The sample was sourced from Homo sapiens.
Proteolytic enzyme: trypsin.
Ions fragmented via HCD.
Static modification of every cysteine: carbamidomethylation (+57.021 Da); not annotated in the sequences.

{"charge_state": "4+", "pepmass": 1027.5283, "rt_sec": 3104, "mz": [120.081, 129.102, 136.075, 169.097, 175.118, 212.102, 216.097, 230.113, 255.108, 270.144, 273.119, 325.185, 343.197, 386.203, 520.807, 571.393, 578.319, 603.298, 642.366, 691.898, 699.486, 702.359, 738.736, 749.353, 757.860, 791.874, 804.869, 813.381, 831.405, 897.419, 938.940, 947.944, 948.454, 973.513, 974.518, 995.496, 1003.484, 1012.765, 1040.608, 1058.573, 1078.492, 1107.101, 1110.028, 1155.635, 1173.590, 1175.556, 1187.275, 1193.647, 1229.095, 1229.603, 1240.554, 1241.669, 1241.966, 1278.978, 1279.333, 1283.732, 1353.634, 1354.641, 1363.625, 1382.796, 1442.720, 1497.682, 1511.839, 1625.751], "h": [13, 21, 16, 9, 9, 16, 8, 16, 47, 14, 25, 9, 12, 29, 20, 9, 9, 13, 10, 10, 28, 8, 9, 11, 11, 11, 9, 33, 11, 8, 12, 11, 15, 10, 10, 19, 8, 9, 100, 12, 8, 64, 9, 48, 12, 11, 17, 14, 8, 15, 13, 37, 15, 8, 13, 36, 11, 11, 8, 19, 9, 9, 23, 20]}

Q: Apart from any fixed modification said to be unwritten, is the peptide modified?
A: Yes, namely carbamylation on the N-terminus.

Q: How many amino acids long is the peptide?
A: It has 35 residues.

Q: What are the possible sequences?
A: (+43.01)-TQLYDKQREEYQPATPGLGMFVEVKDPEDKVILAR - very strong, 99%

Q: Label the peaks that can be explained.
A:
120.08	imm. F
136.08	imm. Y
169.10	int(PA)
175.12	y1+
255.11	b2-H2O+
270.14	int(PAT)
273.12	b2+
325.19	int(PGLG)
343.20	int(VKD)
386.20	b3+
520.81	y9++
571.39	y5+
578.32	y10++
603.30	b9++
642.37	y11++
691.90	y12++
699.49	y6+
749.35	b11++
804.87	b12-NH3++
813.38	b12++
897.42	b14++
938.94	b15-H2O++
947.94	b15++
973.51	y17++
1040.61	y9+
1058.57	y19++
1107.10	y20++
1110.03	b19++
1155.64	y10+
1175.56	b20++
1241.67	y23++
1278.98	y33+++
1283.73	y11+
1354.64	b23-NH3++
1382.80	y12+
1497.68	b11+
1511.84	y13+
1625.75	b12+

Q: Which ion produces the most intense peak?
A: The peak at m/z 1040.608 is y9+: the last 9 residues (PEDKVILAR), charge 1+.